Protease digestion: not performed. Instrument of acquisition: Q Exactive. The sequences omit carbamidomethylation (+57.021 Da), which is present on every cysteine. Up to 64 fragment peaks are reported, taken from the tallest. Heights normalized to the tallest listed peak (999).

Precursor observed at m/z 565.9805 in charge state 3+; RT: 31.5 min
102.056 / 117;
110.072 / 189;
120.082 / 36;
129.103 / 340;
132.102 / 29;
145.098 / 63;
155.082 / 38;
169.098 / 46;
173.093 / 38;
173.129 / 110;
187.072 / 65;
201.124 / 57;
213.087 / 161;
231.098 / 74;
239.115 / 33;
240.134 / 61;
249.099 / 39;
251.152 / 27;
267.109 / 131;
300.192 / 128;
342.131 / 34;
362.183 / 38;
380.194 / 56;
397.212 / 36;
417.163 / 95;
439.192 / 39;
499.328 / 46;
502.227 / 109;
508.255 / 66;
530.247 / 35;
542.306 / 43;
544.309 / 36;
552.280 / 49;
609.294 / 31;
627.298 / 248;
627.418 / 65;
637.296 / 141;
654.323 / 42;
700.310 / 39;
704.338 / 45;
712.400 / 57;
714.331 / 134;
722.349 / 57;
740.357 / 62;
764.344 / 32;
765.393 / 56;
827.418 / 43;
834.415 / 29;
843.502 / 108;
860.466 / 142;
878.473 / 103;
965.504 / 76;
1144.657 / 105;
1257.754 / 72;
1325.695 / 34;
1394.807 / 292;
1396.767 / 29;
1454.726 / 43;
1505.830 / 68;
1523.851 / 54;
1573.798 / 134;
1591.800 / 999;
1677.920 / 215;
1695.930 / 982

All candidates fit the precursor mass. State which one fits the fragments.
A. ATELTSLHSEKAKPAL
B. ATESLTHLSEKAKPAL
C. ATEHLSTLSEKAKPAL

C, namely ATEHLSTLSEKAKPAL.

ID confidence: very strong
Annotation: 1695.930 is prec, 1394.807 is y13, 110.072 is Imm-H, 300.192 is y3, 102.056 is Imm-E, 843.502 is y8, 1144.657 is y11, 1257.754 is y12, 1505.830 is y14-H2O, 627.418 is y6, 145.098 is a2, 740.357 is b7, 722.349 is b7-H2O, 380.194 is int EHL, 1523.851 is y14, 552.280 is b5, 499.328 is y5, 542.306 is y15+++, 439.192 is b4, 173.093 is b2, 362.183 is int EHL-H2O, 155.082 is b2-H2O, 1396.767 is b13, 132.102 is y1